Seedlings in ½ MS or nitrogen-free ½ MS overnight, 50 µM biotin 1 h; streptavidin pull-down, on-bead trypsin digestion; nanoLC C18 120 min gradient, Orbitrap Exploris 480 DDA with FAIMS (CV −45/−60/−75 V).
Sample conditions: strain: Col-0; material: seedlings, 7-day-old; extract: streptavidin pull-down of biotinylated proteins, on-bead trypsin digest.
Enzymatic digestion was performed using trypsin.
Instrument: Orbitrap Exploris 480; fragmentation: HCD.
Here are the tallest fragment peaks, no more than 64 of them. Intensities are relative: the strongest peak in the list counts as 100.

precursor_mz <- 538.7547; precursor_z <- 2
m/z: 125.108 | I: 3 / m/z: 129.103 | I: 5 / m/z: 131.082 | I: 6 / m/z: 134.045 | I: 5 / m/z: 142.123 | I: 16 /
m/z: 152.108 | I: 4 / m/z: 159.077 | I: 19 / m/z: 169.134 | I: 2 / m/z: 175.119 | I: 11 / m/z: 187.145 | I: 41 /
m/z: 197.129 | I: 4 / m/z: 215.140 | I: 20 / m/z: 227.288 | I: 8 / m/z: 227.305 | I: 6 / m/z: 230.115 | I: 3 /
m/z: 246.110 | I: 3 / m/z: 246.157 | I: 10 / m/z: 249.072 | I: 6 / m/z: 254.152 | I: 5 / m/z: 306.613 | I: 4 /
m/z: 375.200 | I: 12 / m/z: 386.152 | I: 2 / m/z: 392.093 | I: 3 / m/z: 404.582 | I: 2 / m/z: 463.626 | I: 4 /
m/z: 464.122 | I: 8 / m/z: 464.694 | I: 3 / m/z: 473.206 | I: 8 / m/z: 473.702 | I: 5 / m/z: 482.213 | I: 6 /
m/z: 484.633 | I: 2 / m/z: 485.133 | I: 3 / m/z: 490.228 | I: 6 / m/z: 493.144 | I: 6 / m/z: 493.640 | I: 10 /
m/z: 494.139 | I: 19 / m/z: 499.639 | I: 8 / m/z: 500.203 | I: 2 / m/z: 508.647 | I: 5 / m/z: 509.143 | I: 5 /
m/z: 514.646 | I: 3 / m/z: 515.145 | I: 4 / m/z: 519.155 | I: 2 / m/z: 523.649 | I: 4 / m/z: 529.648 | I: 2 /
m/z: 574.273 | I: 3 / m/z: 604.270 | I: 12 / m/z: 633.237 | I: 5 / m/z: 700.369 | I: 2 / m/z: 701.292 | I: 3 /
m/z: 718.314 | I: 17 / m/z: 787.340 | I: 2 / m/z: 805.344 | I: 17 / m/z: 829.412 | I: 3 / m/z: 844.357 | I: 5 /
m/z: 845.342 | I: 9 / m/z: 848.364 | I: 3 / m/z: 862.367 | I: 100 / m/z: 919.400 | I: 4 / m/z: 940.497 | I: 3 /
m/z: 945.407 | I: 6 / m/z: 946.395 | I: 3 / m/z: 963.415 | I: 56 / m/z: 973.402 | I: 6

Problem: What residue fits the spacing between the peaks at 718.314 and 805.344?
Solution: The spacing comes out at 87.030. That corresponds to serine (S), residue mass 87.032.

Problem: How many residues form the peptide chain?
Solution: 10 amino acid residues.

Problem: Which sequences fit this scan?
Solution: ITGSNNDEAR, 0.90

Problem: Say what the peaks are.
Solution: y1 = 175.119, y2 = 246.157, y3 = 375.200, y4 = 490.228, y5 = 604.270, y6 = 718.314, y7 = 805.344, y8 = 862.367, y9 = 963.415, y9^2+ = 482.213, b2 = 215.140, y6-NH3 = 701.292, y7-H2O = 787.340, y8-H2O = 844.357, y8-NH3 = 845.342, y9-H2O = 945.407, y9-NH3 = 946.395, y9-NH3^2+ = 473.702, b2-H2O = 197.129, b3-H2O = 254.152, a2 = 187.145, int TG-CO = 131.082, int TG = 159.077, int TGS = 246.110

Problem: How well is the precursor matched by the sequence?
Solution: The m/z should be 538.7520 in theory, so the error is +5.0 ppm.

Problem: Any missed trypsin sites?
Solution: No missed sites.